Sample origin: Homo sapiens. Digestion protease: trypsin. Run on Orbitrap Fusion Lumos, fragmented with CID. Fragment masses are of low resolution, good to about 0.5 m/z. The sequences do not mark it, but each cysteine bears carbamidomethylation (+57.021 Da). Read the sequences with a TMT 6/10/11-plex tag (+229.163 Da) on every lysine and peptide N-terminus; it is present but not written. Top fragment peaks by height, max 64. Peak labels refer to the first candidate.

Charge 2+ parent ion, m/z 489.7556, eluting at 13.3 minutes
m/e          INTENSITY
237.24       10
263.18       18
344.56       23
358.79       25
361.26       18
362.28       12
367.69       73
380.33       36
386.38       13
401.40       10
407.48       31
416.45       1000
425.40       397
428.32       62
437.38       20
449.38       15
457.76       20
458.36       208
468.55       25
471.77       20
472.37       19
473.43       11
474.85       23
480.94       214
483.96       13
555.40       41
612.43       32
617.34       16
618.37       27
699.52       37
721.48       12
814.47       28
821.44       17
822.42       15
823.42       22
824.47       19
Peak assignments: b_6(2+) = 416.45, b_3-NH3 = 555.40, b_4-NH3 = 612.43, b_5-NH3 = 699.52, b_6-NH3 = 814.47, prec-H2O(2+) = 480.94
Potential peptides: {"RSVGSDE": 0.90}
Modifications: only the fixed ones
Molecular formula: C36[13C]4H68N11[15N]O16
Intensity explained: 52%
Protein: Translocon-associated protein subunit alpha (SSR1, P43307)
Location: 280-286
Protein's organism: Homo sapiens